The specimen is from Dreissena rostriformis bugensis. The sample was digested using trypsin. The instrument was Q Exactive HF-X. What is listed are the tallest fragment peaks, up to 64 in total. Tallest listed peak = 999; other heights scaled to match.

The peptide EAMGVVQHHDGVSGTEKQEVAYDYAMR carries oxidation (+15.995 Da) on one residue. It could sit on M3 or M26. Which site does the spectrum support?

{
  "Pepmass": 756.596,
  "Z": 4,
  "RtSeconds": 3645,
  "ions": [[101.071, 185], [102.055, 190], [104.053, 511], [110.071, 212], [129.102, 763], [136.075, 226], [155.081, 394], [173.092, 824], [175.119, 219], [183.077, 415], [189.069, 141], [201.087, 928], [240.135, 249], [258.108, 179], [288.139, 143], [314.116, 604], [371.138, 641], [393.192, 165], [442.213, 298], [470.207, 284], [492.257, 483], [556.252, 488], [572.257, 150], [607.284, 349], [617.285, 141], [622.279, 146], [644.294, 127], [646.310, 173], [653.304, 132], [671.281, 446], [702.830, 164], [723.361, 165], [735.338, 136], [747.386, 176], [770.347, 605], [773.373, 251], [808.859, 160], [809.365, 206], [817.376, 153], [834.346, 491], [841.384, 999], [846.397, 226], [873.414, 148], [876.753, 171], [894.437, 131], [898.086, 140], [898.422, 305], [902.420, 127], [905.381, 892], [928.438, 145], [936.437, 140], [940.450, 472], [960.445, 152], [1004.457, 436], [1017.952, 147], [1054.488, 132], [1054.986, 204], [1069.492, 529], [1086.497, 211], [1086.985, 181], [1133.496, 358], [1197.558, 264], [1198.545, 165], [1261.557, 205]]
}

A modification at M26 accounts for y_20(3+) at 770.347, y_6 at 834.346 and y_7 at 905.381, whereas one at M3 does not. The modified site is M26, giving EAMGVVQHHDGVSGTEKQEVAYDYAM[+15.9949]R.

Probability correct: 0.99
Annotation:
* 175.119 = y_1
* 393.192 = y_3
* 556.252 = y_4
* 671.281 = y_5
* 834.346 = y_6
* 905.381 = y_7
* 1004.457 = y_8
* 1133.496 = y_9
* 1261.557 = y_10
* 960.445 = y_17(2+)
* 1017.952 = y_18(2+)
* 1086.497 = y_19(2+)
* 770.347 = y_20(3+)
* 898.086 = y_24(3+)
* 201.087 = b_2
* 492.257 = y_4-CH4SO
* 607.284 = y_5-CH4SO
* 841.384 = y_7-CH4SO
* 940.450 = y_8-CH4SO
* 1069.492 = y_9-CH4SO
* 1197.558 = y_10-CH4SO
* 1054.488 = y_19-CH4SO(2+)
* 183.077 = b_2-H2O
* 314.116 = b_3-H2O
* 371.138 = b_4-H2O
* 470.207 = b_5-H2O
* 572.257 = b_11-H2O(2+)
* 622.279 = b_12-NH3(2+)
* 808.859 = b_16-H2O(2+)
* 102.055 = a_1
* 173.092 = a_2
* 189.069 = int MG
* 258.108 = int QE
* 288.139 = int MGV
* 101.071 = imm. Q
* 104.053 = imm. M
* 110.071 = imm. H
* 136.075 = imm. Y
* 809.365 = b_16-H2O(2+) 13C
* 898.422 = y_24(3+) 13C
* 1054.986 = y_19-CH4SO(2+) 13C